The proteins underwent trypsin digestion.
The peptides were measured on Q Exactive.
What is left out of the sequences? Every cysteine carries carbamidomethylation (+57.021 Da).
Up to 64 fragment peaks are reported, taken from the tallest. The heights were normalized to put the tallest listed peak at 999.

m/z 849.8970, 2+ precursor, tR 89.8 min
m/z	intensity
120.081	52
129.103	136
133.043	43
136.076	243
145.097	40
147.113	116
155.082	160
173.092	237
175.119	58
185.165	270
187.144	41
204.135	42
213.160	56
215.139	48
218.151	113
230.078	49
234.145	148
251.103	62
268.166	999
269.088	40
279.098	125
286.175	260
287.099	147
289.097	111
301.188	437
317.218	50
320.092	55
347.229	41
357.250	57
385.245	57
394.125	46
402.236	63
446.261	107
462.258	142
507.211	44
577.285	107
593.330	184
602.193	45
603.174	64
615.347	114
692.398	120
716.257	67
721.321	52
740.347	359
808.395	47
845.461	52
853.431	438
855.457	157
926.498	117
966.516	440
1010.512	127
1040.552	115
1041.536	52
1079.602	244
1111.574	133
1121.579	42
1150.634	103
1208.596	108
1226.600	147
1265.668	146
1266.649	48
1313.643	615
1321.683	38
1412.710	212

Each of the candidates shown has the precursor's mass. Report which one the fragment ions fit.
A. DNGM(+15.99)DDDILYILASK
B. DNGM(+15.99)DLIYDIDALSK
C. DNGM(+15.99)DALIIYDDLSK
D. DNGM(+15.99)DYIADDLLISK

The peptide is DNGM(+15.99)DALIIYDDLSK (C). The matched b and y ions number 7 for A, 8 for B, 14 for C and 9 for D.

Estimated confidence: 99%
Explained peaks:
y1 147.113
y2 234.145
y3 347.229
y4 462.258
y5 577.285
y6 740.347
y7 853.431
y8 966.516
y9 1079.602
y10 1150.634
y11 1265.668
y12 1412.710
b2 230.078
b3 287.099
y1-H2O 129.103
b3-H2O 269.088
b6-H2O 602.193
b6-NH3 603.174
b7-NH3 716.257
int(GM(+15.99)D) 320.092
int(YDD) 394.125
int(IYDD) 507.211
imm Y 136.076
Probably co-isolated: ATLVSDANAYVFEVAK [z=2] - b2 173.092, y2 218.151, b3 286.175, y3 317.218, b4 385.245, y4 446.261, y5 593.330, y6 692.398, y7 855.457, y8 926.498, y10 1111.574, y11 1226.600, y12 1313.643